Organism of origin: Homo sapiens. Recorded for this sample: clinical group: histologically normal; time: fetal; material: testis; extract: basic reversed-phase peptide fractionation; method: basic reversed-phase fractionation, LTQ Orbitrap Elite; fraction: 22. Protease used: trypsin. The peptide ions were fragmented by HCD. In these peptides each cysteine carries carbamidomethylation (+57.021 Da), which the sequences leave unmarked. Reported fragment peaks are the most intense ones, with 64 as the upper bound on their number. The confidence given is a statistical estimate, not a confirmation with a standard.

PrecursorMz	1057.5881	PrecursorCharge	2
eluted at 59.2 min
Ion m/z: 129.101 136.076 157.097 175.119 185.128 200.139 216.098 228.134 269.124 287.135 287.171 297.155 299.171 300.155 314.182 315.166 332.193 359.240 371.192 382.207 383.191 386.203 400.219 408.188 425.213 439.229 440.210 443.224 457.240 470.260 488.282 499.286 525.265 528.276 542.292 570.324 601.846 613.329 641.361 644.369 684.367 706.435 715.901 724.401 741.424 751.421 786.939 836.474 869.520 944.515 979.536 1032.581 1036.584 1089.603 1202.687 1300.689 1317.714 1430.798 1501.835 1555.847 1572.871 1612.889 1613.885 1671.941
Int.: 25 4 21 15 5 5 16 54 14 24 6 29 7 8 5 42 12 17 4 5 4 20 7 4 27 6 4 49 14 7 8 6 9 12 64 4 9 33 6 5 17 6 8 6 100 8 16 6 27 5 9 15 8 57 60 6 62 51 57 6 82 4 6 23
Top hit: [+43.0058]-IASQVAALDLGYKPGVEAIR
Confidence in the match: 99%
Elemental formula: C94H156N26O29
Calculated monoisotopic mass: 2113.1532 Da
Precursor error: +4.0 ppm
Intensity explained: 91%
Backbone bonds with an ion: 17 of 19
Species: Homo sapiens
Stretches of unproven order: G15-V16, A18-I19
Peak annotations: y1 at 175.12, y3 at 359.24, y4 at 488.28, y6 at 644.37, y7 at 741.42, y8 at 869.52, y9 at 1032.58, y10 at 1089.60, y11 at 1202.69, y11^2+ at 601.85, y12 at 1317.71, y13 at 1430.80, y13^2+ at 715.90, y14 at 1501.84, y14^2+ at 751.42, y15 at 1572.87, y15^2+ at 786.94, y16 at 1671.94, y16^2+ at 836.47, y19^2+ at 979.54, b1 at 157.10, b2 at 228.13, b3 at 315.17, b4 at 443.22, b5 at 542.29, b6 at 613.33, b7 at 684.37, y5-NH3 at 570.32, y7-NH3 at 724.40, y12-NH3 at 1300.69, y15-NH3 at 1555.85, b3-H2O at 297.16, b4-H2O at 425.21, b5-NH3 at 525.27, a1 at 129.10, a2 at 200.14, a3 at 287.17, AL internal at 185.13, SQ internal at 216.10, ASQ-H2O internal at 269.12, ASQ internal at 287.14, QVA internal at 299.17, ALD internal at 300.16, AALD internal at 371.19, PGVE internal at 383.19, ASQV internal at 386.20, immonium Y at 136.08